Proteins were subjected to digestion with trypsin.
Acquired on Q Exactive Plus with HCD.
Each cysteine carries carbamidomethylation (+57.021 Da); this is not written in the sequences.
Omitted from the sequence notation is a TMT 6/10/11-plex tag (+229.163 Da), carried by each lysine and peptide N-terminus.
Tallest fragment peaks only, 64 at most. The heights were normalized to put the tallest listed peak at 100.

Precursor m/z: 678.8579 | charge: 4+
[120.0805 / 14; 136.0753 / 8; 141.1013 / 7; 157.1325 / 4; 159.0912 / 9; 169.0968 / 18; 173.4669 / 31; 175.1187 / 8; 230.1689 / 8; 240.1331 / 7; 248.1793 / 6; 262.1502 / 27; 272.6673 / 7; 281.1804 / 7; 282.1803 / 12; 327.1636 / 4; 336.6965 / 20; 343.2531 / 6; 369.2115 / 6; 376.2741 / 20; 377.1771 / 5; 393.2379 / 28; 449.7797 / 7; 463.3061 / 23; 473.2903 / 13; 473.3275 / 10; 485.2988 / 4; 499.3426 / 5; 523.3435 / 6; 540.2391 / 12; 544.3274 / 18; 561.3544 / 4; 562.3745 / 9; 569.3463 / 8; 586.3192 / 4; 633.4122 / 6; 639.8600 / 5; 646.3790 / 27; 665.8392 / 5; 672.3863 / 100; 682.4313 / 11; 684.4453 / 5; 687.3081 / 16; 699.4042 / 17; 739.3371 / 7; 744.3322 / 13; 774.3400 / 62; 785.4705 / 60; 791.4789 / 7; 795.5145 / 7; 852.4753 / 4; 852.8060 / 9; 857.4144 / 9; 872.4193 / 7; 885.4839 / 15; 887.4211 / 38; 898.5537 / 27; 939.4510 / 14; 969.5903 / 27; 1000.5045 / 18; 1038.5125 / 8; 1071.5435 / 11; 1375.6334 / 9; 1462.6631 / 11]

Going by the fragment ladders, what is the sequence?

Given a precursor m/z of 678.8579 and a charge of 4+, the neutral mass equals 2711.402 Da.

Here is the y series, read from the C-terminus and starting from water plus a proton (19.018):
y1 175.1187: +156.1009 = R
y2 262.1502: +87.0315 = S
y3 377.1771: +115.0269 = D
y4 540.2391: +163.0620 = Y
y5 687.3081: +147.0690 = F
y6 774.3400: +87.0319 = S
y7 887.4211: +113.0811 = L/I
y8 1000.5045: +113.0834 = L/I
y9 1071.5435: +71.0390 = A
y? 1375.6334: +304.0899 = a stretch of undetermined residues
y? 1462.6631: +87.0297 = S
From the last y ion up to MH+: 1249.75 = a stretch of undetermined residues

b series, read from the N-terminus, starting from a proton (1.007):
b? 473.2903: +472.2830 = tentatively G + W, or R + S, after taking off the terminal +229.16, order unknown
b? 544.3274: +71.0371 = A
b? 672.3863: +128.0589 = Q
b? 785.4705: +113.0842 = L/I
b? 898.5537: +113.0832 = L/I
b? 969.5903: +71.0366 = A

Given the precursor mass, the b ion at 969.5903 and the y ion at 1462.6631 break bonds that are 281.16 apart: a stretch of undetermined residues

That gives [gap 472.2830]AQLLA[gap 281.16]S[gap 304.0899]ALLSFYDSR; these steps do not settle the rest. Read L as L or I.

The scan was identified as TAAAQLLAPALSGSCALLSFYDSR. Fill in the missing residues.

The gap of 472.2830 is (+229.16)-TAA, calculated 472.285.
The gap of 281.16 is PAL, calculated 281.174.
The gap of 304.0899 is GSC(+57.02), calculated 304.084.
Total: 2711.416 Da calculated, 2711.402 Da from the precursor.

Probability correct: 99%
Peak labels:
  175.1187 y(1)
  262.1502 y(2)
  377.1771 y(3)
  540.2391 y(4)
  687.3081 y(5)
  774.3400 y(6)
  887.4211 y(7)
  1000.5045 y(8)
  1071.5435 y(9)
  1375.6334 y(12)
  1462.6631 y(13)
  872.4193 y(16)^2+
  473.2903 b(3)
  544.3274 b(4)
  672.3863 b(5)
  785.4705 b(6)
  898.5537 b(7)
  969.5903 b(8)
  141.1013 int. AP-CO
  169.0968 int. AP
  240.1331 int. APA
  282.1803 int. LAP
  369.2115 int. PALS
  120.0805 F immonium
  136.0753 Y immonium
  230.1689 cleaved tag